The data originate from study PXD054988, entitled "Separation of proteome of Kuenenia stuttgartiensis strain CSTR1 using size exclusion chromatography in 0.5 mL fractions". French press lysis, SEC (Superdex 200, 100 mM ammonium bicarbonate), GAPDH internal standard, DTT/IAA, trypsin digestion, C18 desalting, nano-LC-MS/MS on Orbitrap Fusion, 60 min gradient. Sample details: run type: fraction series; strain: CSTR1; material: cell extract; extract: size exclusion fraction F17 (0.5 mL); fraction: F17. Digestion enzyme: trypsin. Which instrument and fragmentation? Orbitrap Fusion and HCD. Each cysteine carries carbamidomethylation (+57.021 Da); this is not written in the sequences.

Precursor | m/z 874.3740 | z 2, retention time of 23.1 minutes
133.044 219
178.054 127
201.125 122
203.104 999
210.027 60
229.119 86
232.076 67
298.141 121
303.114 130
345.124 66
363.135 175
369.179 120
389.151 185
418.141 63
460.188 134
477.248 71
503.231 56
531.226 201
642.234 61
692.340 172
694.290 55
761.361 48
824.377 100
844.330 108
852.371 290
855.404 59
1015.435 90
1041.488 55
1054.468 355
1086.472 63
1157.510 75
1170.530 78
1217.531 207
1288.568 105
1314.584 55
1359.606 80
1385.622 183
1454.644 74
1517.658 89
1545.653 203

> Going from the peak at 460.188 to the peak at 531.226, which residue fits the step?
Between the peaks lies a gap of 71.038, matching alanine (A), for which the residue mass is 71.037.

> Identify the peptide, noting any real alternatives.
DLCAAYPLHESGACPS (confidence 0.99)

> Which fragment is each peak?
ion	m/z
Imm-C(cam)	133.044
a2	201.125
y2	203.104
b2	229.119
int CA	232.076
int CAA	303.114
y3-H2O	345.124
y3	363.135
b3	389.151
b4	460.188
int PLHE	477.248
a5	503.231
b5	531.226
b6	694.290
y8	844.330
b9	1041.488
y10	1054.468
b10	1170.530
y11	1217.531
y12	1288.568
b12	1314.584
y13	1359.606
b13	1385.622
a14	1517.658
b14	1545.653

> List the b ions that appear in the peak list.
b2, b3, b4, b5, b6, b9, b10, b12, b13 and b14.